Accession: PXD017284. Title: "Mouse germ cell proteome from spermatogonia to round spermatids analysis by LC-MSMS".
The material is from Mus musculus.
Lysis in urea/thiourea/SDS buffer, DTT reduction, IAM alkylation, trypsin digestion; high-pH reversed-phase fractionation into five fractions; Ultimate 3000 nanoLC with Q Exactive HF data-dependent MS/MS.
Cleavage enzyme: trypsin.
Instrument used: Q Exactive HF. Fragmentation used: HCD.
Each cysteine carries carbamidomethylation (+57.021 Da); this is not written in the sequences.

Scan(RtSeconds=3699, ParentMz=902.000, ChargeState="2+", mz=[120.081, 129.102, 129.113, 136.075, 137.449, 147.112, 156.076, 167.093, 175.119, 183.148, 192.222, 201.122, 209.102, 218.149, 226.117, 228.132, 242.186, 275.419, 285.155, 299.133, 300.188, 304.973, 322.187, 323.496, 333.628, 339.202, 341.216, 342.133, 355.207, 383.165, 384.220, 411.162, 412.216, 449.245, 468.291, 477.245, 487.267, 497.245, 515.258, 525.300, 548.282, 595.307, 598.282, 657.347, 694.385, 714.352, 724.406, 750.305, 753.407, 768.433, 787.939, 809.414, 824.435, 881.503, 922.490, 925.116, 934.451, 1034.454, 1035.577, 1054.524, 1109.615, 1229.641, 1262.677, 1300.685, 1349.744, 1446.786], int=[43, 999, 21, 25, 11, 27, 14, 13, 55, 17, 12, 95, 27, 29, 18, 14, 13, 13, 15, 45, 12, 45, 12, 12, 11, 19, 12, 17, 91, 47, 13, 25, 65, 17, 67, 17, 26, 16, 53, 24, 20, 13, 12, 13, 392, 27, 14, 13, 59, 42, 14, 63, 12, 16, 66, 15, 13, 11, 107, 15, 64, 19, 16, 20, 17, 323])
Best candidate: DLKPSNILLDPELHAK (99%)
PTMs: none
Molecular formula: C81H135N21O25
Matched intensity: 75%
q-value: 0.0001
Protein's organism: Mus musculus
Observed mass: 1801.985 Da
Order not fixed by the main ion series: D1-L2, S5-I7, P11-E12
Peak labels: 147.112 = y(1) | 218.149 = y(2) | 355.207 = y(3) | 468.291 = y(4) | 694.385 = y(6) | 809.414 = y(7) | 922.490 = y(8) | 1035.577 = y(9) | 1349.744 = y(12) | 1446.786 = y(13) | 787.939 = y(14)++ | 881.503 = b(8) | 1109.615 = b(10) | 129.102 = y(1)-H2O | 339.202 = b(3)-H2O | 201.122 = a(2) | 209.102 = internal HA | 228.132 = internal NI | 242.186 = internal LK | 299.133 = internal PSN | 322.187 = internal LHA | 341.216 = internal NIL | 412.216 = internal PSNI | 477.245 = internal PELH | 525.300 = internal PSNIL | 548.282 = internal PELHA